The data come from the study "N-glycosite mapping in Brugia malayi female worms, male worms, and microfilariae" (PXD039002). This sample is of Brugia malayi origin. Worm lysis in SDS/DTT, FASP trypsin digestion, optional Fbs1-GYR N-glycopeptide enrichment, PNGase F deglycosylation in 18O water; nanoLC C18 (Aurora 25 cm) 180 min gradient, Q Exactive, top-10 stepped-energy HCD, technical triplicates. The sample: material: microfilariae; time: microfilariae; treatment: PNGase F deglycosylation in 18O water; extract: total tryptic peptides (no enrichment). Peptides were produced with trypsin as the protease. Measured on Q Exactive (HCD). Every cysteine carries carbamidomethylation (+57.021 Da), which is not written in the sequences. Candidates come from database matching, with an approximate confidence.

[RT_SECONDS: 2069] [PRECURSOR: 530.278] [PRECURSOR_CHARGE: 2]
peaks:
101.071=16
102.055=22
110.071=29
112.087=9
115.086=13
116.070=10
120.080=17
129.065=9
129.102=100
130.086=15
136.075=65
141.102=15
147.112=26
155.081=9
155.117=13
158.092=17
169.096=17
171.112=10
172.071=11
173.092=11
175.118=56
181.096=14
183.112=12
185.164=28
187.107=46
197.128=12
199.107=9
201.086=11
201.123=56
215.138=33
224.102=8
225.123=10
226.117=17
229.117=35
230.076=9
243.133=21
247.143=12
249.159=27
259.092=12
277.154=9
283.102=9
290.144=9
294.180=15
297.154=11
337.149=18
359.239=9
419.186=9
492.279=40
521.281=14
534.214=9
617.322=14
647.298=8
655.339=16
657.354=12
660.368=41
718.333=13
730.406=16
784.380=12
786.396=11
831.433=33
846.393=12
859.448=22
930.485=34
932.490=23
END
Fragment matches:
y1-H2O 129.102
a2 201.123
y6 660.368
y4 492.279
b2 229.117
y8 831.433
y1 147.112
imm E 102.055
imm F 120.080
y1-NH3 130.086
y2 294.180
y2-NH3 277.154
Ranking:
* VEGNPAPTFK, very high, 99%
Modifications: none; Molecular formula: C48H74N12O15; Calculated mass: 1058.5397 Da; Intensity explained: 32%; Residues whose order the peaks leave open: V1-E2, G3-N4, P5-A6, P7-T8